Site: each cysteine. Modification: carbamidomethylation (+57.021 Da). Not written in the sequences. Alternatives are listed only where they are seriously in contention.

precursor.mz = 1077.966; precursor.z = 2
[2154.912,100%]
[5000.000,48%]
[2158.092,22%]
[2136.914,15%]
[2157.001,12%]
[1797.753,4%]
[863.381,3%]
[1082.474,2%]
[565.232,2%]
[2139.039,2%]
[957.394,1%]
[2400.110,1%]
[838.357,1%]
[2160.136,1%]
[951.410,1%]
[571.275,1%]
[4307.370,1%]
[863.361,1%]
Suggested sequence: ELDFGTTGDHMLCIEECK - 90%
Calculated mass: 2153.9068 Da; Matched intensity: 4%; Backbone bonds with an ion: 5 of 17; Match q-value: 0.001; Protein match: T-complex protein 1 subunit epsilon (EDS130_LOCUS21470, A0A814R956); Location: 361-378; Precursor neutral mass: 2153.917 Da; Stretches of unproven order: E1-D3, F4-H10, C13-I14, E15-K18
Matched peaks: y4 at 565.232; y6 at 838.357; y7 at 951.410; y8 at 1082.474; y15 at 1797.753

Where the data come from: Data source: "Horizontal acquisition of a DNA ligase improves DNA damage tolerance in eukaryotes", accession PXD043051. Sample origin: Adineta vaga. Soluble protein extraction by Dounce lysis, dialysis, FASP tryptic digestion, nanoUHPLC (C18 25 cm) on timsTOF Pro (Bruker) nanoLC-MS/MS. Experimental condition: material: whole animal soluble protein extract. Protein digestion was performed with trypsin. Instrument: timsTOF Pro.